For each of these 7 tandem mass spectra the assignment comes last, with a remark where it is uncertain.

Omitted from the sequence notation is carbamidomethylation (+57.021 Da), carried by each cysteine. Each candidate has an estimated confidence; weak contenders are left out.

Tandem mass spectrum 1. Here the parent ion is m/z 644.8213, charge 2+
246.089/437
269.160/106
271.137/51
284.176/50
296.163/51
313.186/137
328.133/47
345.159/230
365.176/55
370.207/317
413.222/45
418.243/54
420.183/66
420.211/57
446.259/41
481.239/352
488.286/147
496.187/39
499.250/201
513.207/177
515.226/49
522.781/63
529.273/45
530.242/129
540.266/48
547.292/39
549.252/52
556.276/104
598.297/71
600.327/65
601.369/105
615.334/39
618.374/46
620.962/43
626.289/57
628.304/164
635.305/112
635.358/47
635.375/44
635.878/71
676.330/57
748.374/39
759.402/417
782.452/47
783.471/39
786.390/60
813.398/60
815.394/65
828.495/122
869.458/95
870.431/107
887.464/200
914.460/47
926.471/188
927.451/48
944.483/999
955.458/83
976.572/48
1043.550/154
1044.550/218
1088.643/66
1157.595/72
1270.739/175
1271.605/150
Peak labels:
269.16  y2
370.21  y3
499.25  y4
759.40  y6
887.46  y7
944.48  y8
1043.55  y9
1157.60  y10
246.09  b2
345.16  b3
530.24  b5
481.24  y4-H2O
628.30  y5-H2O
869.46  y7-H2O
870.43  y7-NH3
926.47  y8-H2O
927.45  y8-NH3
328.13  b3-NH3
513.21  b5-NH3
626.29  b6-NH3
271.14  int NVG
515.23  int FETH
Likeliest peptide: MNVGQIFETHL
Assignment confidence: confident, 99%
Mods: none
From protein: DNA-directed RNA polymerase subunit beta (rpoB, B8GZW7)
Organism: Caulobacter vibrioides

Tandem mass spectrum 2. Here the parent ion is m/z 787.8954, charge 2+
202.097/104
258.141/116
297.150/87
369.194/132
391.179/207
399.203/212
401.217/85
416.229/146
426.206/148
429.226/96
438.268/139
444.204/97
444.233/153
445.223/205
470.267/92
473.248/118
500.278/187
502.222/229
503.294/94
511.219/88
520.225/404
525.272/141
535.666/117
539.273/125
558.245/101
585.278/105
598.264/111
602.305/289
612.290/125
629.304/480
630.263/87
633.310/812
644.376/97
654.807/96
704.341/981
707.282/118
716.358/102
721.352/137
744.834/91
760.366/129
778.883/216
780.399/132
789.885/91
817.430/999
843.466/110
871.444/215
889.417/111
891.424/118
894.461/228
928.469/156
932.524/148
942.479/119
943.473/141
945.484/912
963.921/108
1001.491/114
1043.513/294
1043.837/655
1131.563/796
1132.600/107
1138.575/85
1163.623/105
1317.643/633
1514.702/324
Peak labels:
391.18  y3
520.23  y4
633.31  y5
704.34  y6
817.43  y7
945.48  y8
473.25  y8(2+)
1131.56  y9
1317.64  y10
258.14  b3
871.44  b7
942.48  b8
502.22  y4-H2O
928.47  y8-NH3
426.21  b4-H2O
612.29  b5-H2O
778.88  precursor-H2O(2+)
Likeliest peptide: SGLWWQIALEDEK
Assignment confidence: confident, 99%
Mods: none
From protein: DNA-directed RNA polymerase subunit beta (rpoB, B8GZW7)
Organism: Caulobacter vibrioides

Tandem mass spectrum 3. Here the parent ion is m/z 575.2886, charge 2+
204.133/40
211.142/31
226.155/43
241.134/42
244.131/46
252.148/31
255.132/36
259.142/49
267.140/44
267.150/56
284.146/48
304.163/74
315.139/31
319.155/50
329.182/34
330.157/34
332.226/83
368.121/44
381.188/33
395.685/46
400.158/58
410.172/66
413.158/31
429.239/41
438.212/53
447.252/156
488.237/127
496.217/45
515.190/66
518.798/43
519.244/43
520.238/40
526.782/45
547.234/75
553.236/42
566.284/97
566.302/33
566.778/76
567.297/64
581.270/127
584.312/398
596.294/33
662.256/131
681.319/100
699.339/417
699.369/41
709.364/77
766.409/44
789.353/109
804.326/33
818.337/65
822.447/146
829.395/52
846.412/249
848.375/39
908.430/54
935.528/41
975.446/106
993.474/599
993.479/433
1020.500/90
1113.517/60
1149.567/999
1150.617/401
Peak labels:
204.13  y2
332.23  y3
447.25  y4
584.31  y5
699.34  y6
846.41  y7
993.48  y8
304.16  b3
818.34  b7
429.24  y4-H2O
566.30  y5-H2O
284.15  y5-NH3(2+)
681.32  y6-H2O
975.45  y8-H2O
488.24  y8-H2O(2+)
566.28  precursor-H2O(2+)
566.78  precursor-NH3(2+)
1149.57  precursor
381.19  int HDK
400.16  int FDH
Likeliest peptide: GVFFDHDKGK
Assignment confidence: confident, 99%
Mods: none
From protein: DNA-directed RNA polymerase subunit beta (rpoB, B8GZW7)
Organism: Caulobacter vibrioides

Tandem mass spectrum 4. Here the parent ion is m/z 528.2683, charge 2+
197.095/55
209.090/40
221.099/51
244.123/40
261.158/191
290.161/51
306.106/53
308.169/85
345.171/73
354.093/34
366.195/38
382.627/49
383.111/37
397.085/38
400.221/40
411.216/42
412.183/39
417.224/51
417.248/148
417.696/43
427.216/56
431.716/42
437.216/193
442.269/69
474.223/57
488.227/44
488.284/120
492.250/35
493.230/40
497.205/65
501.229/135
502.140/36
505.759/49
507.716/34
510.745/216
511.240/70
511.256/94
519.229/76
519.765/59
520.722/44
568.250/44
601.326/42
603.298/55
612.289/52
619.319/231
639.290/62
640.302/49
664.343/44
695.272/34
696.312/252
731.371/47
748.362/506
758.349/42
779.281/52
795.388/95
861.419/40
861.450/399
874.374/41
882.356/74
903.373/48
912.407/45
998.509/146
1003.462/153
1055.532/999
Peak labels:
261.16  y2
417.25  y4
488.28  y5
619.32  y6
748.36  y7
861.45  y8
998.51  y9
308.17  b3
437.22  b4
568.25  b5
639.29  b6
696.31  b7
795.39  b8
400.22  y4-NH3
290.16  b3-H2O
519.77  precursor-NH3(2+)
1055.53  precursor
Likeliest peptide: GHLEMAGVNK
Assignment confidence: confident, 99%
Mods: none
From protein: DNA-directed RNA polymerase subunit beta (rpoB, B8GZW7)
Organism: Caulobacter vibrioides

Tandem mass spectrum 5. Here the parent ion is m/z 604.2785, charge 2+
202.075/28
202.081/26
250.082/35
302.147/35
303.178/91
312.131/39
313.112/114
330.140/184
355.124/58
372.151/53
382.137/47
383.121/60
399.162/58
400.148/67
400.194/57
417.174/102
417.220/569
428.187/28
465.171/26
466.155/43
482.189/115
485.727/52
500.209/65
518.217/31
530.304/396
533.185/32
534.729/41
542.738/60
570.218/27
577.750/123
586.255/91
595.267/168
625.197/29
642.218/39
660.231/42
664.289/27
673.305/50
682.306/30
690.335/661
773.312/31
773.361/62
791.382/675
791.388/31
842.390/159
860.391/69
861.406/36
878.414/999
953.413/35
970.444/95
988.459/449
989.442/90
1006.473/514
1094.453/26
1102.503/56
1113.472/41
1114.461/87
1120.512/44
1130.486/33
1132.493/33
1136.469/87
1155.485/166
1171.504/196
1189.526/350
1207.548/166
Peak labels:
303.18  y2
417.22  y3
530.30  y4
690.34  y5
791.38  y6
878.41  y7
1006.47  y8
1120.51  y9
202.08  b2
330.14  b3
417.17  b4
518.22  b5
400.19  y3-NH3
673.31  y5-NH3
988.46  y8-H2O
989.44  y8-NH3
1102.50  y9-H2O
312.13  b3-H2O
313.11  b3-NH3
399.16  b4-H2O
400.15  b4-NH3
500.21  b5-H2O
302.15  a3
595.27  precursor-H2O(2+)
1207.55  precursor
Likeliest peptide: SNQSTCINQR
Assignment confidence: confident, 99%
Mods: only the fixed ones
From protein: DNA-directed RNA polymerase subunit beta (rpoB, B8GZW7)
Organism: Caulobacter vibrioides

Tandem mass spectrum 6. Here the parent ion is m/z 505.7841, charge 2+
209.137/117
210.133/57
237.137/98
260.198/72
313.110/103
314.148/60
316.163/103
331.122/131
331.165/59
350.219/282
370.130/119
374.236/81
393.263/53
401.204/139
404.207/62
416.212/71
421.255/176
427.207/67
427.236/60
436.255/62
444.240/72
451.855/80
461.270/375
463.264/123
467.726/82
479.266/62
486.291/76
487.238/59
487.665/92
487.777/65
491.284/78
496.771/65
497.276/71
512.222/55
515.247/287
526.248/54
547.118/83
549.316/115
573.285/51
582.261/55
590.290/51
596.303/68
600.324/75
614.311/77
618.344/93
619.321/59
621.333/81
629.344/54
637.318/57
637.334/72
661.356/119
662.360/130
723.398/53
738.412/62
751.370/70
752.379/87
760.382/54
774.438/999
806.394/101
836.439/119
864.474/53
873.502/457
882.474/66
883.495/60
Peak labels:
260.20  y2
374.24  y3
461.27  y4
661.36  y6
774.44  y7
873.50  y8
237.14  b2
350.22  b3
421.26  b4
637.33  b6
751.37  b7
864.47  b8
444.24  y4-NH3
573.29  y5-NH3
619.32  b6-H2O
209.14  a2
393.26  a4
496.77  precursor-H2O(2+)
497.28  precursor-NH3(2+)
401.20  int IAQ[Deamidated]S
Likeliest peptide: HVIAQ[Deamidated]SNIK
Assignment confidence: possible, 60%
Next best: HVIAQSN[Deamidated]IK [unlikely, 25%]
These differ only in where the modification sits.
From protein: DNA-directed RNA polymerase subunit beta (rpoB, B8GZW7)
Organism: Caulobacter vibrioides

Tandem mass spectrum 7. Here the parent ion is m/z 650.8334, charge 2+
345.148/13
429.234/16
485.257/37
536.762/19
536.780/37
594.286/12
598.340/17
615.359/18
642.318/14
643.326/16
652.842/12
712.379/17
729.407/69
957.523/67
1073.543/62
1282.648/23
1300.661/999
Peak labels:
615.36  y5
729.41  y6
957.52  y8
536.78  y9(2+)
594.29  y10(2+)
485.26  y4-NH3
598.34  y5-NH3
712.38  y6-NH3
642.32  precursor-NH3(2+)
1300.66  precursor
Likeliest peptide: IDDIDNLGNRR
Assignment confidence: confident, 99%
Mods: none
From protein: DNA-directed RNA polymerase subunit beta (rpoB, B8GZW7)
Organism: Caulobacter vibrioides

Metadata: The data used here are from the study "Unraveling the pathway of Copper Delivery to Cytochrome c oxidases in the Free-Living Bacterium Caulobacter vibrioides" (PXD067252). Material from Caulobacter vibrioides NA1000 was analysed. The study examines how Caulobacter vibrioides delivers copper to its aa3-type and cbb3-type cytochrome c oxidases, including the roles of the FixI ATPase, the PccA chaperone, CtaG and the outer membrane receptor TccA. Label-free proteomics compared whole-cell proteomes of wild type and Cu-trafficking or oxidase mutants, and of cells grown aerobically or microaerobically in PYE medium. Digestion protease: trypsin. The experiment used timsTOF Pro as its mass spectrometer.